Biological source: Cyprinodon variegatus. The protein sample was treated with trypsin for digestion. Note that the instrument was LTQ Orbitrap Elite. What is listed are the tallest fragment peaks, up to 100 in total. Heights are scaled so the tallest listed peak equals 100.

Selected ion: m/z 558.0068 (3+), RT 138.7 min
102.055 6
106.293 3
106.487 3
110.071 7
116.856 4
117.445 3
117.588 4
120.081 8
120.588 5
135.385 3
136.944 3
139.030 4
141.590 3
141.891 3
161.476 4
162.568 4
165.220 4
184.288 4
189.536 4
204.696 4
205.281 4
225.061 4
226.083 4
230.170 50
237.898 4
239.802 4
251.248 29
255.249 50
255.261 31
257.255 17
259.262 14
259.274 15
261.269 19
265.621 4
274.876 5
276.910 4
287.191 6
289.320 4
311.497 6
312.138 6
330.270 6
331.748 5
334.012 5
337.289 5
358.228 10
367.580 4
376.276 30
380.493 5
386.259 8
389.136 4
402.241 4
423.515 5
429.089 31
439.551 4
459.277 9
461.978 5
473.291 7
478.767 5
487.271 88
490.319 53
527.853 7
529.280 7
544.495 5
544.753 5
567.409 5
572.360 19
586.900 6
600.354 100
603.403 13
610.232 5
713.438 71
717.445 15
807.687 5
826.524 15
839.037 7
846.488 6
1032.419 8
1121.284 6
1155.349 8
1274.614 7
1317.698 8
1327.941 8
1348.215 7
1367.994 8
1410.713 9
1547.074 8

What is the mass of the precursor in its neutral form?
1670.999 Da, where the mass equals 3 times (m/z − 1.00728).

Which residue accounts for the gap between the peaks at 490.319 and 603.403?
The gap amounts to 113.084; the matching residue is leucine or isoleucine (L/I) at residue mass 113.084.

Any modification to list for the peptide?
Yes. What should be reported: a TMT 6/10/11-plex tag on the N-terminus and a TMT 6/10/11-plex tag on K11.

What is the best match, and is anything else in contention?
[TMT6plex]-GAEILLENLNK[TMT6plex]
P(correct): 0.99
Alternative assignments: none

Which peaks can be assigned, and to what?
102.055 [imm(E)] | 230.170 [intact tag] | 287.191 [b1] | 358.228 [b2] | 376.276 [y1] | 459.277 [a3] | 473.291 [y2-NH3] | 487.271 [b3] | 490.319 [y2] | 572.360 [a4] | 600.354 [b4] | 603.403 [y3] | 713.438 [b5] | 717.445 [y4] | 826.524 [b6] | 846.488 [y5]

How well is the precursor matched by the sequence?
The calculated m/z comes out at 558.0064, for an error of +0.8 ppm.